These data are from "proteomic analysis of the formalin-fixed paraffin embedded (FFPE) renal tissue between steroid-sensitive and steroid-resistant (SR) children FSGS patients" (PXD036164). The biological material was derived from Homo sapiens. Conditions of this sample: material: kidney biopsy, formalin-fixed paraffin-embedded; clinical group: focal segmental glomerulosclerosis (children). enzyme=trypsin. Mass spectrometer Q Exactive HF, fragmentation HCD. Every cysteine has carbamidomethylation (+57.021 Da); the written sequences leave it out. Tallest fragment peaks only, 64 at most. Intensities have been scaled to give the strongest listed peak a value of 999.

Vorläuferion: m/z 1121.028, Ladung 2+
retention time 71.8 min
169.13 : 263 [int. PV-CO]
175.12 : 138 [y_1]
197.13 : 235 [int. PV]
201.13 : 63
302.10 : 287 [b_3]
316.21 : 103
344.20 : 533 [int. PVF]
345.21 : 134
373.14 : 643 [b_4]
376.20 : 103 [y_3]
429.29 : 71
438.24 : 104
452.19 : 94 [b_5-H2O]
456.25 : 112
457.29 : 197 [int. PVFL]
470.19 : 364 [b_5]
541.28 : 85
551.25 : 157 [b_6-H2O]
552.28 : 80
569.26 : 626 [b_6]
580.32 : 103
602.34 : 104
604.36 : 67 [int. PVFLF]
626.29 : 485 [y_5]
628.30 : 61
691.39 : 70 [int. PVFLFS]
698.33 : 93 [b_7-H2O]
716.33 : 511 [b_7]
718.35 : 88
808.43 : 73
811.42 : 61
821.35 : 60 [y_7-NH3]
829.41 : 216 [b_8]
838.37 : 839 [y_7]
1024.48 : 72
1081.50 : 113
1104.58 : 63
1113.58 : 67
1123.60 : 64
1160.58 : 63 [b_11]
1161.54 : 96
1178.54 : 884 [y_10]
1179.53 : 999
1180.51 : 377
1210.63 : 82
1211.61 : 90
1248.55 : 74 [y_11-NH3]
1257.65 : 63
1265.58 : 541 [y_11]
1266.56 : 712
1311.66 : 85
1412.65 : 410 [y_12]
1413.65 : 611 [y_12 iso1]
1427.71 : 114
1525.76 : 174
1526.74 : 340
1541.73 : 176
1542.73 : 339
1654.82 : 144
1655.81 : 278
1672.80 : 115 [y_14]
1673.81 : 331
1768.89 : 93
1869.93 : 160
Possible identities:
1. [Formyl]-TGDAPVFLFSPGWPDSYSNR, probable, 90%
Bond coverage: 13 of 19
Source protein: Cubilin (CUBN, O60494)
Position in protein: 1984-2003
Species: Homo sapiens
Measured neutral mass: 2240.041 Da
Residues the ladder does not order: T1-D3, G12-W13, P14-D15, S16-Y17, S18-N19